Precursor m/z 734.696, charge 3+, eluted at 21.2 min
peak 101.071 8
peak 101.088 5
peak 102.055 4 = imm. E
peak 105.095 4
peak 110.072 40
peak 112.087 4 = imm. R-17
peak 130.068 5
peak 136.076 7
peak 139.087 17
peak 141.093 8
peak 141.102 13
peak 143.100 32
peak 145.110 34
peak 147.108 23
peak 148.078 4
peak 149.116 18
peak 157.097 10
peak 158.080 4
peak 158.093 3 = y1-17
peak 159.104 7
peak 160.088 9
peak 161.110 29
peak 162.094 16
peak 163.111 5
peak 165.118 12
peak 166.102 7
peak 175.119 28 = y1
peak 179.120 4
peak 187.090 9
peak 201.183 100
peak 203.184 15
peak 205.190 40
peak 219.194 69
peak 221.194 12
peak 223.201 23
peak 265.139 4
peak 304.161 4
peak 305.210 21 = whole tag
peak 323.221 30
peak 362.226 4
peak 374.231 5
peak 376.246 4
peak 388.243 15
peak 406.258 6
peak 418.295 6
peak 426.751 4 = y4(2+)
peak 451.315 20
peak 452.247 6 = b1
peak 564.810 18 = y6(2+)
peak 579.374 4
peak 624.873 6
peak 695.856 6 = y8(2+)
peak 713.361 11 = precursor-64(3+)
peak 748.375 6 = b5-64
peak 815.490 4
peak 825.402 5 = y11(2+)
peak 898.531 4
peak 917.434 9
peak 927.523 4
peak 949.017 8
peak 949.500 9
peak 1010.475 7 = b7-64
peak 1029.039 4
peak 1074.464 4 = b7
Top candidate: [iTRAQ8plex]-M[Oxidation]TGSDFDFENMK[iTRAQ8plex]R 90%
PTMs: an iTRAQ 8-plex tag on the N-terminus, oxidation on M1 and an iTRAQ 8-plex tag on K12; Chemical formula: C80[13C]14H148N24[15N]2O30S2; Monoisotopic mass: 2201.0706 Da; Measured neutral mass: 2201.066 Da; Order not shown by the fragments: G3-D5, F6-D7, F8-E9, N10-K12

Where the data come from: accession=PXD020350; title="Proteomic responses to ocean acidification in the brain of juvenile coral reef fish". The sample originates from Acanthochromis polyacanthus. The sample: material: whole brain; time: juvenile, 5 weeks old; extract: protein, tryptic peptides, SCX fractionated; mixed channels: control and elevated CO2 (short-term, long-term, inter-generational) for sensitive and tolerant parental phenotypes. Cleaved with trypsin. MS/MS acquired on Q Exactive HF.